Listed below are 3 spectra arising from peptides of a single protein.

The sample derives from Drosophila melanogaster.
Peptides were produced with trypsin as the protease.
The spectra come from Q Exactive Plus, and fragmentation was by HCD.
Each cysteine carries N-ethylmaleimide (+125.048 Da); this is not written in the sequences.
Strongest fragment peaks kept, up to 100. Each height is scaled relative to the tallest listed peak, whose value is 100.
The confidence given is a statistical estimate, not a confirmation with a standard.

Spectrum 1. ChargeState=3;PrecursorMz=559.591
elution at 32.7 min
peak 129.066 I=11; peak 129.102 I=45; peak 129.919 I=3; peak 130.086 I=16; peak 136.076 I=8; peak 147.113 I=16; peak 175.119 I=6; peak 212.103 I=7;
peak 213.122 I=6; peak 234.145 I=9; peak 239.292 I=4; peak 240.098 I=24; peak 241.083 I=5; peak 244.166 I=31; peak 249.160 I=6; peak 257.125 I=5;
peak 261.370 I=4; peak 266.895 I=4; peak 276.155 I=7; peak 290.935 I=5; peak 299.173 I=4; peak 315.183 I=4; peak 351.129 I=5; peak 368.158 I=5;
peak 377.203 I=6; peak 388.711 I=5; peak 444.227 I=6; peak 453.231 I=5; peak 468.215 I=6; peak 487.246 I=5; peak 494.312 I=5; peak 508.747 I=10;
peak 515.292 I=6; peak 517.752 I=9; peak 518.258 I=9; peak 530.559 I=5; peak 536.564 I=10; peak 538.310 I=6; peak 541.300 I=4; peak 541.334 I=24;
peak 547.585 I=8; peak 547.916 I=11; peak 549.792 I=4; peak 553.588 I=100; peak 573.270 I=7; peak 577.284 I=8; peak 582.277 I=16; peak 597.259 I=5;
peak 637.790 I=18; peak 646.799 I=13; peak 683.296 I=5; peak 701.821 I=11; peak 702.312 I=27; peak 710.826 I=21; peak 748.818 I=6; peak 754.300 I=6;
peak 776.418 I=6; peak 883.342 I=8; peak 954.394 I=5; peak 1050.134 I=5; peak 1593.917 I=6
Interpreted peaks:
mz,ion
147.11,y1 +K
276.16,y2 +E
377.20,y3 +T
577.28,y5 +EA
776.42,y7 +AK
388.71,y7^2
453.23,y8^2 +E
517.75,y9^2 +E
582.28,y10^2 +E
646.80,y11^2 +E
710.83,y12^2 +Q
257.13,b2 +QQ
129.10,y1-H2O
130.09,y1-NH3
444.23,y8-H2O^2
508.75,y9-H2O^2
573.27,y10-H2O^2
637.79,y11-H2O^2
701.82,y12-H2O^2
702.31,y12-NH3^2
240.10,b2-NH3
368.16,b3-NH3
754.30,b6-H2O
883.34,b7-H2O
553.59,prec-H2O^3
518.26,y9^2 13C
Peptide: QQQEEEEAKEATEK
Conf.: 99%

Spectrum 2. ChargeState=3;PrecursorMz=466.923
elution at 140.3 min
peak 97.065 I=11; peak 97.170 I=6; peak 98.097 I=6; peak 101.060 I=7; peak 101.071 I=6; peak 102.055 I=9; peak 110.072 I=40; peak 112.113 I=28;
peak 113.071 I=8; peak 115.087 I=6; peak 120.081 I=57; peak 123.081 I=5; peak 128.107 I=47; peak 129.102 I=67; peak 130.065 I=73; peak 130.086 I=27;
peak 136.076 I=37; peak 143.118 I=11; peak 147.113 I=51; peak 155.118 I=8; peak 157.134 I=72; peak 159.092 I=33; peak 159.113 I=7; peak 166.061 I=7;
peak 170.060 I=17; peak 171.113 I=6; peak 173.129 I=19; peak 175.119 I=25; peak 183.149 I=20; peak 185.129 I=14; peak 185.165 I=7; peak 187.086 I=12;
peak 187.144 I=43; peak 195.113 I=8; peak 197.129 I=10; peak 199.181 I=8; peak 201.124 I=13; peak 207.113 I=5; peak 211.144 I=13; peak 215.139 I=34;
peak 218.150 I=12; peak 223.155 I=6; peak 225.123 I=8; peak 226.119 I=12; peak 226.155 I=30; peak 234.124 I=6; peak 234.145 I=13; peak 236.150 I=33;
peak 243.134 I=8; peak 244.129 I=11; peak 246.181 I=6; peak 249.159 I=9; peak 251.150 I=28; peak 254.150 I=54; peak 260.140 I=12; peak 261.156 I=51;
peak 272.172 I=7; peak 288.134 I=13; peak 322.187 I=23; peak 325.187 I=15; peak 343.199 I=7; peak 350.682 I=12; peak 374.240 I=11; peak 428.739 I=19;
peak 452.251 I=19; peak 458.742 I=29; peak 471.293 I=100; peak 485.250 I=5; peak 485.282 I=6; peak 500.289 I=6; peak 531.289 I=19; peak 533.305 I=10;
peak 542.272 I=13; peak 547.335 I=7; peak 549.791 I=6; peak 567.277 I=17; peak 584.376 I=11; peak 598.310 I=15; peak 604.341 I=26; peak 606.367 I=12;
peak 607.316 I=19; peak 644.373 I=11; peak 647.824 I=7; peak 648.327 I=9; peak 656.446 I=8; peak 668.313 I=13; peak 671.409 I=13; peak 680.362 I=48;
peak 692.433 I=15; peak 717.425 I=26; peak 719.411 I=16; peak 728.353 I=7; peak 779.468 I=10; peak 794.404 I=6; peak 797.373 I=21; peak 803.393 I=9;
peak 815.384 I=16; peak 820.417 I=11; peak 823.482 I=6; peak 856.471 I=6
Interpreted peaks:
mz,ion
147.11,y1 +K
261.16,y2 +N
374.24,y3 +I
471.29,y4 +P
236.15,y4^2
584.38,y5 +L
671.41,y6 +S
251.15,b2 +LH
322.19,b3 +A
485.25,b4 +Y
542.27,b5 +G
728.35,b6 +W
815.38,b7 +S
129.10,y1-H2O
130.09,y1-NH3
244.13,y2-NH3
234.12,b4-H2O^2
797.37,b7-H2O
223.16,a2
325.19,PIN internal
110.07,H immonium
136.08,Y immonium
159.09,W immonium
Peptide: LHAYGWSLPINK
Conf.: 99%

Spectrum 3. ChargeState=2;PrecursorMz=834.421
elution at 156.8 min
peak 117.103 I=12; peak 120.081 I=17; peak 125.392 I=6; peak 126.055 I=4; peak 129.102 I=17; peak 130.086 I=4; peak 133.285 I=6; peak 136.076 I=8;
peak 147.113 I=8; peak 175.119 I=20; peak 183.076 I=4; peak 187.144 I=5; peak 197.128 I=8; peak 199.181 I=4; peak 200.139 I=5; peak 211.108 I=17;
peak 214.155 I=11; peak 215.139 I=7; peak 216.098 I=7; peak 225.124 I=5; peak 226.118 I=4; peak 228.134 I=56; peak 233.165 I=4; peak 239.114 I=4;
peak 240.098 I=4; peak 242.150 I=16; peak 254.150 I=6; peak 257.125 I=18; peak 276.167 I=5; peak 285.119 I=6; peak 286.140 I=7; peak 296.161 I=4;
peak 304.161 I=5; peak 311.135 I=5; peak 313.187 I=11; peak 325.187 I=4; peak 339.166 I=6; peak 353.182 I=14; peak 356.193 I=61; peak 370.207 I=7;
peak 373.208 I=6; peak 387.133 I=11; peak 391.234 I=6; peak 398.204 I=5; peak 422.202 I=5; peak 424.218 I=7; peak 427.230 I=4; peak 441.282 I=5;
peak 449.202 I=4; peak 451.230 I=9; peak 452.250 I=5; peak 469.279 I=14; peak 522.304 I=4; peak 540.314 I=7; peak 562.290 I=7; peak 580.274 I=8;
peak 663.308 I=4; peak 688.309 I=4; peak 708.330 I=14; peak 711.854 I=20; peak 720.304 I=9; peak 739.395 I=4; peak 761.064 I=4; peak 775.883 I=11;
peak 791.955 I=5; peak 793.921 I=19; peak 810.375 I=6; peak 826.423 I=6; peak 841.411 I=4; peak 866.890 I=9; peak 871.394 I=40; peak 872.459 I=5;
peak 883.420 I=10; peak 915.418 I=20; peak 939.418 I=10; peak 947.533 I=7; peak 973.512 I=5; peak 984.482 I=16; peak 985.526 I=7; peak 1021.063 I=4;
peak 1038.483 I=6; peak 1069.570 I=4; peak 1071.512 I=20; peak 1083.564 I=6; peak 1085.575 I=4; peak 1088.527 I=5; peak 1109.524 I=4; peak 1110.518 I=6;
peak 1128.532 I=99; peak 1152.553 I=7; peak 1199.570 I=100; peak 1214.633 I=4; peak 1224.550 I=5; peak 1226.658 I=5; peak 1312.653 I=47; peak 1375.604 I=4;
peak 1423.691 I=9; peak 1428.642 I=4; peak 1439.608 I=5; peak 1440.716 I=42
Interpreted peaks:
mz,ion
175.12,y1 +R
304.16,y2 +E
451.23,y3 +F
580.27,y4 +E
708.33,y5 +Q
871.39,y6 +Y
984.48,y7 +I
1071.51,y8 +S
1128.53,y9 +G
1199.57,y10 +A
1312.65,y11 +L
1440.72,y12 +Q
228.13,b2 +VQ
356.19,b3 +Q
469.28,b4 +L
540.31,b5 +A
1110.52,y9-H2O
1423.69,y12-NH3
711.85,y12-H2O^2
775.88,y13-H2O^2
211.11,b2-NH3
339.17,b3-NH3
452.25,b4-NH3
522.30,b5-H2O
200.14,a2
441.28,a4
214.16,QL-CO internal
216.10,AGS internal
242.15,QL internal
257.13,QQ internal
313.19,QLA internal
370.21,QQL internal
120.08,F immonium
136.08,Y immonium
Peptide: VQQLAGSIYQEFER
Conf.: 99%

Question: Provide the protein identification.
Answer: JNK-interacting protein 3 (syd, Q9GQF1).

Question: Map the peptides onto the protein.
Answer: VQQLAGSIYQEFER (42-55), LHAYGWSLPINK (616-627), QQQEEEEAKEATEK (825-838).

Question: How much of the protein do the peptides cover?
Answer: Covered residues: 40/1227 (3%).